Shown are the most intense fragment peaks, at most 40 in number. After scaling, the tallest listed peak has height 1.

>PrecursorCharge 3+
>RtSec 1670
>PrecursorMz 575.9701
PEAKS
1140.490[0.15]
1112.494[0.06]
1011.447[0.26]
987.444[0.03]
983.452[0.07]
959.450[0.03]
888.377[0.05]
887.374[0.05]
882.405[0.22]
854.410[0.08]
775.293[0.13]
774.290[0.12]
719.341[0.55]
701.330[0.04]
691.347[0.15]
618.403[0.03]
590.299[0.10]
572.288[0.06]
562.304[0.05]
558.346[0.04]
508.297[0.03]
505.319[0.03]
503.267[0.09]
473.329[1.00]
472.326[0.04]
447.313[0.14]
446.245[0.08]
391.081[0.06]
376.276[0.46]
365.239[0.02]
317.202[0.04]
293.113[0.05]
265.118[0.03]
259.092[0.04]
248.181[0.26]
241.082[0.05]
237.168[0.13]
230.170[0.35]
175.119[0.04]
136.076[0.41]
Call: [+229.1629]-SEGSEYEEIPK[+229.1629]
Estimated probability: 50%
Alternative assignments: [+229.1629]-SEGSEYEELPK[+229.1629] (50%)
Leucine and isoleucine cannot be told apart here.
Measured neutral mass: 1724.888 Da
Peak assignments, assuming the first: 376.28 is y1, 473.33 is y2, 237.17 is y2 2+, 317.20 is b1, 446.25 is b2, 503.27 is b3, 590.30 is b4, 719.34 is b5, 882.41 is b6, 1011.45 is b7, 1140.49 is b8, 572.29 is b4-H2O, 701.33 is b5-H2O, 562.30 is a4, 691.35 is a5, 854.41 is a6, 983.45 is a7, 1112.49 is a8, 241.08 is internal EE-H2O, 259.09 is internal EE, 265.12 is internal EY-CO, 293.11 is internal EY, 136.08 is Imm-Y, 230.17 is intact tag

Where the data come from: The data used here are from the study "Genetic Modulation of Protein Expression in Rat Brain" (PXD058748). Sample: Rattus norvegicus. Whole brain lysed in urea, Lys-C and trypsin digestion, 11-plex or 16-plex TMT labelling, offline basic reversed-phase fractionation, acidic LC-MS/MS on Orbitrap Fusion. The sample: material: whole brain. Peptides were produced with trypsin as the protease. Spectra from Orbitrap Fusion, fragmentation method HCD.